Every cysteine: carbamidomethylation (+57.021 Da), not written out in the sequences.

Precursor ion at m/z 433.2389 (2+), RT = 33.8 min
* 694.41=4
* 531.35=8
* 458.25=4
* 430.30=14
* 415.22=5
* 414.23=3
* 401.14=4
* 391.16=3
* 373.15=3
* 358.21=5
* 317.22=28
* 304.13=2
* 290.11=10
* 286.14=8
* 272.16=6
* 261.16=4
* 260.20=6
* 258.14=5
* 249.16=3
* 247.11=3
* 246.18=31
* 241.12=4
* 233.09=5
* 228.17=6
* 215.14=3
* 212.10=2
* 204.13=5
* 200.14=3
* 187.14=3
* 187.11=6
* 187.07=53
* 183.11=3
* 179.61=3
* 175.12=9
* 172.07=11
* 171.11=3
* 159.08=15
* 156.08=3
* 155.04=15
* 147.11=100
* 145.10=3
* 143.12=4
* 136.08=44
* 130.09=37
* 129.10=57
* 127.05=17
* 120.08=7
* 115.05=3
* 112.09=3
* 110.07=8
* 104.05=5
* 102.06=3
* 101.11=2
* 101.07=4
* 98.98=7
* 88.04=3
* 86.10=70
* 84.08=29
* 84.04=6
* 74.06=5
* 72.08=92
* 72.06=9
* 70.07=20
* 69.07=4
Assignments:
147.11: y1 +K
260.20: y2 +L
317.22: y3 +G
430.30: y4 +L
531.35: y5 +T
694.41: y6 +Y
172.07: b2 +GN
129.10: y1-H2O
130.09: y1-NH3
155.04: b2-NH3
272.16: int(TLG)
74.06: imm T
84.08: imm K-NH3
86.10: imm L/I
101.11: imm K
136.08: imm Y
Likeliest peptide: GNYTLGLK
Conf.: 99%
Modifications: none | Formula: C39H64N10O12 | Monoisotopic mass: 864.4705 Da | Error: -8.4 ppm | Share of listed intensity explained: 51% | Cleavages seen: 6 of 7 | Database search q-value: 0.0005 | Species: Nitrospira moscoviensis | Neutral mass: 864.463 Da | Residues whose order the peaks leave open: G1-N2

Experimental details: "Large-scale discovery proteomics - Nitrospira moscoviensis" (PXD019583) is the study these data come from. The sample was sourced from Nitrospira moscoviensis. Protein digestion was performed with trypsin. Acquisition was done on Q Exactive.